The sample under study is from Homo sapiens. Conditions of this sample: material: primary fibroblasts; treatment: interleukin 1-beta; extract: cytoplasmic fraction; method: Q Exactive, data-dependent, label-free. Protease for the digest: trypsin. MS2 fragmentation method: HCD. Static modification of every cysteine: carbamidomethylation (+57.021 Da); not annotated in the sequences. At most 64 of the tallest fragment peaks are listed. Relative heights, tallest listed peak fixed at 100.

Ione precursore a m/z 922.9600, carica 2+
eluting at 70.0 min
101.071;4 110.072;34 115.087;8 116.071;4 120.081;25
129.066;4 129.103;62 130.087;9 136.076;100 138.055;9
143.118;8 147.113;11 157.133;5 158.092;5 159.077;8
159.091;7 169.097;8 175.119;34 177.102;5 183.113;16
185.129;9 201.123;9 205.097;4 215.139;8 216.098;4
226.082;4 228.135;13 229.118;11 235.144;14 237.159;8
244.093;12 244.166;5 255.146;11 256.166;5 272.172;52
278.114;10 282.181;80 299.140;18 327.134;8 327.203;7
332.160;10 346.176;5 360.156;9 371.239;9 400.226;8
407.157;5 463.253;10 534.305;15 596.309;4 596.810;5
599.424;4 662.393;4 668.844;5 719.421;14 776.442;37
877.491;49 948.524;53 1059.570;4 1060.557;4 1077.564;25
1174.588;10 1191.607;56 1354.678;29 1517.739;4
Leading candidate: IN(deam)VYYNEATGGKYVPR
Posterior probability: 50%
Close rivals: INVYYNEATGGKYVPR at M+1 [45%]
Protein: Tubulin beta-4B chain (TUBB4B, P68371)
Taxon: Homo sapiens
Peaks accounted for (best match):
175.119,y1
272.172,y2
371.239,y3
534.305,y4
662.393,y5
719.421,y6
776.442,y7
877.491,y8
948.524,y9
1077.564,y10
1191.607,y11
596.309,y11++
1354.678,y12
1517.739,y13
229.118,b2
158.092,y1-NH3
255.146,y2-NH3
1059.570,y10-H2O
1060.557,y10-NH3
1174.588,y11-NH3
668.844,y12-H2O++
201.123,a2
159.077,internal-TG
216.098,internal-TGG
226.082,internal-NE-H2O
244.093,internal-NE
278.114,internal-YN
299.140,internal-YY-CO
327.134,internal-YY
407.157,internal-YNE
136.076,Imm-Y
596.810,y11++ isotope